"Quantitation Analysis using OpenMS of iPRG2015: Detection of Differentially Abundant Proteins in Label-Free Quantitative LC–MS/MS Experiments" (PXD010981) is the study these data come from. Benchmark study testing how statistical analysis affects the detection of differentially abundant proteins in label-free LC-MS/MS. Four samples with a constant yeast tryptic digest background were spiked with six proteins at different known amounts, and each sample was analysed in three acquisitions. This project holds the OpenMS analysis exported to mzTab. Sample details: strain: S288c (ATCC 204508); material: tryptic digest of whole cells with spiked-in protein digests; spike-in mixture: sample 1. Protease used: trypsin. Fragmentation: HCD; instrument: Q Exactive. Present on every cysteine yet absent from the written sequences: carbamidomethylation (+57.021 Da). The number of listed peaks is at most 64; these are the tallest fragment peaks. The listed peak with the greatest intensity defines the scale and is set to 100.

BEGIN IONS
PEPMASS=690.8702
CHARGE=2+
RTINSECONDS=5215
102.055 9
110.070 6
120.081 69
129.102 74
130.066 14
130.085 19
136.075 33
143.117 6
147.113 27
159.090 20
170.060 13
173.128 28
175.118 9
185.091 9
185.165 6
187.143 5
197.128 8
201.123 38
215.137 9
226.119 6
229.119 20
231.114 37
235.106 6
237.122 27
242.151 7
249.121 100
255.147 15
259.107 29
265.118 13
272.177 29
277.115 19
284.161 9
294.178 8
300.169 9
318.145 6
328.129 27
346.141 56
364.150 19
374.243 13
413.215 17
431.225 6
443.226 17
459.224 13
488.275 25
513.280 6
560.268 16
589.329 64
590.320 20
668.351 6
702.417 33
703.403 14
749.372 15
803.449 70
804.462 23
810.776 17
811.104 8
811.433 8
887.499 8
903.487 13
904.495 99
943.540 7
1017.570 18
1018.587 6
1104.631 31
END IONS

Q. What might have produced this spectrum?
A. {"EFSLTTLTNNIK": "secure, 99%"}

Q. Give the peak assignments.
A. 102.055 = a1 | 120.081 = immonium F | 129.102 = y1-H2O | 130.085 = y1-NH3 | 147.113 = y1 | 173.128 = internal SL-CO | 187.143 = internal LT-CO | 197.128 = internal LT-H2O | 201.123 = internal SL | 215.137 = internal LT | 235.106 = internal FS | 249.121 = a2 | 259.107 = b2-H2O | 277.115 = b2 | 346.141 = b3-H2O | 364.150 = b3 | 374.243 = y3 | 443.226 = internal LTNN | 459.224 = b4-H2O | 488.275 = y4 | 560.268 = b5-H2O | 589.329 = y5 | 702.417 = y6 | 803.449 = y7 | 887.499 = y8-NH3 | 904.495 = y8 | 1104.631 = y10

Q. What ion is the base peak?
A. m/z 249.121 corresponds to a2, i.e. the first 2 residues (EF), charge 1+, minus CO.

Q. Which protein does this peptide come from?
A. Proteasome-interacting protein CIC1 (CIC1, P38779), residues 216 to 227.

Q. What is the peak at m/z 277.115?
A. For m/z 277.115, the assignment is b2: the first 2 residues (EF), charge 1+.

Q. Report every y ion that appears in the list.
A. y1, y3, y4, y5, y6, y7, y8 and y10.